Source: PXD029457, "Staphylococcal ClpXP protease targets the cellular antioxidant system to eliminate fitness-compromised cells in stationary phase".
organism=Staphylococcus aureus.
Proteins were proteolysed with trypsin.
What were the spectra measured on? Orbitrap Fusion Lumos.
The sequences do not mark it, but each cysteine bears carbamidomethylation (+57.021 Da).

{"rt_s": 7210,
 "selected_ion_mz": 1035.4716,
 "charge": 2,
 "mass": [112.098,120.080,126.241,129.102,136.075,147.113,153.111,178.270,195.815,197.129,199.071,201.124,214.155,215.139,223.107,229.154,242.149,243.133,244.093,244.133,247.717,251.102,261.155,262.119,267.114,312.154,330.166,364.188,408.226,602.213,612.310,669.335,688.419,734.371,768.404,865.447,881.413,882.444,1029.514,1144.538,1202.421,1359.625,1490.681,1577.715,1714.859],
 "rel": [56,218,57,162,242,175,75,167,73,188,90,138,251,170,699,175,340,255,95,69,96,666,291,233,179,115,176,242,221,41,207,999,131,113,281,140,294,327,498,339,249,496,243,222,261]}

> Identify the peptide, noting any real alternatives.
SYLESMSQDFNVGGFFNK (0.99)

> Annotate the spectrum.
imm F (120.08); y1-H2O (129.10); imm Y (136.08); y1 (147.11); internal LE-CO (215.14); a2 (223.11); internal LE (243.13); internal QD (244.09); y2-NH3 (244.13); b2 (251.10); y2 (261.16); internal FN (262.12); internal LES-H2O (312.15); internal LES (330.17); b3 (364.19); y3 (408.23); y5 (612.31); y6 (669.34); y7 (768.40); y8 (882.44); y9 (1029.51); y10 (1144.54); y12 (1359.63); y13 (1490.68); y14 (1577.72)